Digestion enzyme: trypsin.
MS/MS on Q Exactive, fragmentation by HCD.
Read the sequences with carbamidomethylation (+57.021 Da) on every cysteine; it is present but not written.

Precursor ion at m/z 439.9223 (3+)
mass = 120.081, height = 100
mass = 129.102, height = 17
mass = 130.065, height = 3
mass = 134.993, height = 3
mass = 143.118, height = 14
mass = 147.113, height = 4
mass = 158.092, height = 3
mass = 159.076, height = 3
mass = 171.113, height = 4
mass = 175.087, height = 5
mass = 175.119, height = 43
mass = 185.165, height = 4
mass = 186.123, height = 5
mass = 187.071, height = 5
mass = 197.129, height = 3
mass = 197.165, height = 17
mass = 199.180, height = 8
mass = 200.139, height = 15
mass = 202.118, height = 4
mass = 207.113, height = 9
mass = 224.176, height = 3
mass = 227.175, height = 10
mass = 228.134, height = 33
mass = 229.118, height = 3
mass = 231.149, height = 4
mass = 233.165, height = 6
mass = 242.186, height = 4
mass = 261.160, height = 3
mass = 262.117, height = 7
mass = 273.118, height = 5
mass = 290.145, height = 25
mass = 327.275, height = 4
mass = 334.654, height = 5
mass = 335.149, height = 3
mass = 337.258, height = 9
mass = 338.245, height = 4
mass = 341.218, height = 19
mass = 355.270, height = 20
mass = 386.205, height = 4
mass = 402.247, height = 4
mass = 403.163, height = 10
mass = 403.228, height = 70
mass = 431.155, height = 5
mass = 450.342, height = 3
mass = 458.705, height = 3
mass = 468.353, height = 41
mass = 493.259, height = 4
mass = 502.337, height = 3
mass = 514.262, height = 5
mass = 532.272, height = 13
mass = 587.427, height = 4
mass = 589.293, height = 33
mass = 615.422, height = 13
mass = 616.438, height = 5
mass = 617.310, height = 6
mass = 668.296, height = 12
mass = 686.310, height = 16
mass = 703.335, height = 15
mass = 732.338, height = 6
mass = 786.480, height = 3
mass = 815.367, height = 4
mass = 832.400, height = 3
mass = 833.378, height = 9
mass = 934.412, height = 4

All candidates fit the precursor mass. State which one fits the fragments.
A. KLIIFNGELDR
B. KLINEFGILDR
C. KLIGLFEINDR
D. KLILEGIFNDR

Candidate A: KLIIFNGELDR.

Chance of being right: 99%
Identified fragments:
F immonium	120.081
y(3)+	403.228
y(1)+	175.119
b(4)+	468.353
y(5)+	589.293
y(2)+	290.145
b(3)+	355.270
y(6)-NH3+	686.310
y(6)+	703.335
b(5)+	615.422
y(4)+	532.272
int LI	227.175
b(3)-H2O+	337.258
y(7)-NH3+	833.378
int LI-CO	199.180
int FN	262.117
int IF-CO	233.165
y(2)-NH3+	273.118
int GE	187.071
y(4)-H2O+	514.262
b(2)+	242.186
b(3)-NH3+	338.245
a(3)+	327.275
y(3)++	202.118
a(5)+	587.427
y(3)-NH3+	386.205
b(7)+	786.480
b(2)-H2O+	224.176
b(4)-H2O+	450.342
int GE-CO	159.076
y(1)-NH3+	158.092
y(7)-H2O+	832.400
int IF	261.160
int LD	229.118